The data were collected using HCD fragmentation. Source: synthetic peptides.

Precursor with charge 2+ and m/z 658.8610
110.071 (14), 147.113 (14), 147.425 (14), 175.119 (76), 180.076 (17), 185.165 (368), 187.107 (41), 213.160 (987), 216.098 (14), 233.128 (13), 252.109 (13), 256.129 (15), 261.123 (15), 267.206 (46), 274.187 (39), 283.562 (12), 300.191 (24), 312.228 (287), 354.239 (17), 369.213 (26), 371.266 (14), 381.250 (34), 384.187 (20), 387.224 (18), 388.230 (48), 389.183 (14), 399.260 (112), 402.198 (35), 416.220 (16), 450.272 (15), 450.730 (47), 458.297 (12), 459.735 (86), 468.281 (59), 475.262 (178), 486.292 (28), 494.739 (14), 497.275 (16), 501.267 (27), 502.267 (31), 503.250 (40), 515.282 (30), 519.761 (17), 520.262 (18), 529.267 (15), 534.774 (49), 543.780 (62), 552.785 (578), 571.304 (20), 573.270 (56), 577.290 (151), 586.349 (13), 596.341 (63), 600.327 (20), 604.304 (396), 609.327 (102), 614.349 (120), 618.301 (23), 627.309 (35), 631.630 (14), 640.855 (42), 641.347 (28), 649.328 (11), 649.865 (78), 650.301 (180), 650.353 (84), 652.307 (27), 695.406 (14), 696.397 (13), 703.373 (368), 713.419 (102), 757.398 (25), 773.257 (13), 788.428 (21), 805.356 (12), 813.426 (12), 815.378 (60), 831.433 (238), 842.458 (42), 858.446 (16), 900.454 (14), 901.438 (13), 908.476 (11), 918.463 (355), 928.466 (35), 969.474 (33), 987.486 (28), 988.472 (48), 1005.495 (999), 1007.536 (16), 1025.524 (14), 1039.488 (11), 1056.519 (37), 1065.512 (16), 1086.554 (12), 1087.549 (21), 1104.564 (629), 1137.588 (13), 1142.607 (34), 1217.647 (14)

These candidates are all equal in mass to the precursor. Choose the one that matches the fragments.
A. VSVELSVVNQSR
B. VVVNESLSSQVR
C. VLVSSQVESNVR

C (VLVSSQVESNVR). How many b and y ions match? 5 for A, 5 for B and 24 for C.

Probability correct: 0.99
Identified fragments: 175.119 = y1, 185.165 = a2, 187.107 = int. VS, 213.160 = b2, 216.098 = int. SQ, 274.187 = y2, 300.191 = int. LVS, 312.228 = b3, 371.266 = a4, 381.250 = b4-H2O, 387.224 = int. LVSS, 388.230 = y3, 399.260 = b4, 402.198 = int. VSSQ, 416.220 = y7++, 450.730 = y8-H2O++, 458.297 = a5, 459.735 = y8++, 468.281 = b5-H2O, 475.262 = y4, 486.292 = b5, 494.739 = y9-NH3++, 503.250 = y9++, 543.780 = y10-H2O++, 552.785 = y10++, 596.341 = b6-H2O, 600.327 = y11-H2O++, 604.304 = y5, 609.327 = y11++, 614.349 = b6, 650.353 = precursor-NH3++, 695.406 = b7-H2O, 696.397 = b7-NH3, 703.373 = y6, 713.419 = b7, 813.426 = y7-H2O, 831.433 = y7, 842.458 = b8, 900.454 = y8-H2O, 901.438 = y8-NH3, 918.463 = y8, 987.486 = y9-H2O, 988.472 = y9-NH3, 1005.495 = y9, 1025.524 = b10-H2O, 1086.554 = y10-H2O, 1104.564 = y10, 1142.607 = b11, 1217.647 = y11